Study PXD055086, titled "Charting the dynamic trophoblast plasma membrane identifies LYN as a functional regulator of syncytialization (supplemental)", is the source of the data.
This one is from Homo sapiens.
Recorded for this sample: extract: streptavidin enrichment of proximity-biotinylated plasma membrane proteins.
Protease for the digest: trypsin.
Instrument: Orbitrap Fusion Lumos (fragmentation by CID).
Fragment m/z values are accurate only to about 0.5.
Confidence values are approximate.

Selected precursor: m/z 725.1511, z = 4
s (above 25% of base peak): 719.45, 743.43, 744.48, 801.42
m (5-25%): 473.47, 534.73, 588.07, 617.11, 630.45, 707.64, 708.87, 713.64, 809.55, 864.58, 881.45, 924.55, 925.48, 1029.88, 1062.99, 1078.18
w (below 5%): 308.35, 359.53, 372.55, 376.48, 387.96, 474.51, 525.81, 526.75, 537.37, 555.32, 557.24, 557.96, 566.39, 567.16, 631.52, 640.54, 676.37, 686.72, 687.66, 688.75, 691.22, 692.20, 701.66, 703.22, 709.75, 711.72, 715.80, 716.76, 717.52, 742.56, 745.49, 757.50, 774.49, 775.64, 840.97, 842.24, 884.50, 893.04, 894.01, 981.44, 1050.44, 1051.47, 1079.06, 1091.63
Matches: {"(tmt)-DWVIPPISC(cam)PENEK(tmt)GPFPK(tmt)": "99%"}
Molecular formula: C126[13C]12H212N27[15N]3O35S | Monoisotopic mass: 2896.5766 Da | Matched intensity: 61% | Bonds covered: 7 of 18 | Neutral mass: 2896.575 Da | Order not fixed by the main ion series: D1-V3, P5-I7, P10-K14, G15-F17, P18-K19
Interpreted peaks:
- 719.45: y15+++
- 743.43: b4
- 801.42: y10++
- 744.48: b4 isotope
- 534.73: y10+++
- 617.11: y12+++
- 473.47: y2
- 924.55: y12++
- 881.45: y11++
- 1078.18: y15++
- 630.45: b3
- 774.49: y5
- 775.64: y5 isotope
- 474.51: y2 isotope